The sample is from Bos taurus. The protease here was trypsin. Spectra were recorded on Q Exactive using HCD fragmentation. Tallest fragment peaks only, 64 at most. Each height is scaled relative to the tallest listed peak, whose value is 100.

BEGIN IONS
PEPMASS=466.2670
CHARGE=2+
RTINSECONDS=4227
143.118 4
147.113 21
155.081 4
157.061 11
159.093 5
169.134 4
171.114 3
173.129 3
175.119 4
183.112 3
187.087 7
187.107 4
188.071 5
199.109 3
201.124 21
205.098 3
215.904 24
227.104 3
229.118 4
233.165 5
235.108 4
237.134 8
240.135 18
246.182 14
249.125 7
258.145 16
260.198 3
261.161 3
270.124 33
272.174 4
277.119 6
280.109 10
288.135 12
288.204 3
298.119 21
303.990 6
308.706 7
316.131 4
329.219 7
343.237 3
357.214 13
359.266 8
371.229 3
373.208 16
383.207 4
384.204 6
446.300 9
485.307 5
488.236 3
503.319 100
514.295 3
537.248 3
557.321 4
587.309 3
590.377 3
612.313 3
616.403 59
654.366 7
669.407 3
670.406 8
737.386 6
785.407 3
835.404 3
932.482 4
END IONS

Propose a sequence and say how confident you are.
EWIGSLVK 0.99

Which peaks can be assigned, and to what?
m/z 143.118: internal IG-28
m/z 147.113: y1
m/z 159.093: immonium W
m/z 171.114: internal IG
m/z 173.129: internal SL-28
m/z 183.112: internal SL-18
m/z 201.124: internal SL
m/z 240.135: internal IGS-18
m/z 246.182: y2
m/z 258.145: internal IGS
m/z 288.135: a2
m/z 298.119: b2-18
m/z 308.706: y6^2
m/z 316.131: b2
m/z 357.214: internal GSLV
m/z 359.266: y3
m/z 371.229: internal IGSL
m/z 446.300: y4
m/z 485.307: y5-18
m/z 503.319: y5
m/z 616.403: y6

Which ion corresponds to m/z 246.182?
The peak at m/z 246.182 comes from y2, that is, the last 2 residues (VK), charge 1+.

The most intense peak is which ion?
You are looking at y5 at m/z 503.319, which corresponds to the last 5 residues (GSLVK), charge 1+.

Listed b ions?
b2.

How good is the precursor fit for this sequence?
The computed m/z is 466.2660; the error is therefore +2.1 ppm.